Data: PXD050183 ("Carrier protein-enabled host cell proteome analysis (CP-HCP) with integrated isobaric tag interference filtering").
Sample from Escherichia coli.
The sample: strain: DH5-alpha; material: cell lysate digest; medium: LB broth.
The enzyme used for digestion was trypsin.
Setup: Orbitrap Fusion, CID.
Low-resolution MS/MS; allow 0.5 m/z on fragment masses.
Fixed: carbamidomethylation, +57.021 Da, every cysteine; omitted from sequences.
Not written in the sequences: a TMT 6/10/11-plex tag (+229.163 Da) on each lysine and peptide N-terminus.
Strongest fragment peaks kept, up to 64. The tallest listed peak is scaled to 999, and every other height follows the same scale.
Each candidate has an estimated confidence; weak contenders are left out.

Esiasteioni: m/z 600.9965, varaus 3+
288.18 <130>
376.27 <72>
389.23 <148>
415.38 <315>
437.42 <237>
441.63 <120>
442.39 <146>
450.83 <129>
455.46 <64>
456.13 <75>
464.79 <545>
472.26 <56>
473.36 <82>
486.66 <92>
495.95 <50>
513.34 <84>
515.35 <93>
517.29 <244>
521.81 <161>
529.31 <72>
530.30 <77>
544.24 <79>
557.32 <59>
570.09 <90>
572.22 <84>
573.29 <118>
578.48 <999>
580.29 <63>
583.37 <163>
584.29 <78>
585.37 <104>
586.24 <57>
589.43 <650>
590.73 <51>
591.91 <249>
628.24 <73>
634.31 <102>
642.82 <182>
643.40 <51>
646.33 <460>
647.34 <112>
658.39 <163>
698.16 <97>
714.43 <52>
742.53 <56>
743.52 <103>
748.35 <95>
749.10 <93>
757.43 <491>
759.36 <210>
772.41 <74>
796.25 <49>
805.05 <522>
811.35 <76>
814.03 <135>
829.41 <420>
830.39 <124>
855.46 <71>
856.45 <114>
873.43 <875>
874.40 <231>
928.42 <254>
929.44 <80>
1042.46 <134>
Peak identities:
| m/z | ion |
|---|---|
| 288.18 | y2 +IR |
| 389.23 | y3 +T |
| 517.29 | y4 +Q |
| 646.33 | y5 +E |
| 759.36 | y6 +L |
| 873.43 | y7 +N |
| 437.42 | y7(2+) |
| 486.66 | y8(2+) +V |
| 515.35 | y9(2+) +G |
| 572.22 | y10(2+) +N |
| 529.31 | b3 +ADL |
| 658.39 | b4 +E |
| 772.41 | b5 +N |
| 829.41 | b6 +G |
| 415.38 | b6(2+) |
| 928.42 | b7 +V |
| 464.79 | b7(2+) |
| 1042.46 | b8 +N |
| 521.81 | b8(2+) |
| 578.48 | b9(2+) +L |
| 642.82 | b10(2+) +E |
| 757.43 | b12(2+) +QT |
| 814.03 | b13(2+) +I |
| 855.46 | y7-H2O |
| 856.45 | y7-NH3 |
| 811.35 | b6-H2O |
| 748.35 | b12-H2O(2+) |
| 805.05 | b13-H2O(2+) |
| 647.34 | y5 isotope |
| 830.39 | b6 isotope |
| 874.40 | y7 isotope |
| 929.44 | b7 isotope |
Best match: ADLENGVNLEQTIR
Conf.: 99%
Mods: only the fixed ones | Calculated mass: 1799.9580 Da | Error: +5.3 ppm | Share of listed intensity explained: 70% | Cleavages seen: 11 of 13 | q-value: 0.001 | Protein match: Formate acetyltransferase 1 (pflB, P09373) | Precursor neutral mass: 1799.968 Da | Order not shown by the fragments: A1-L3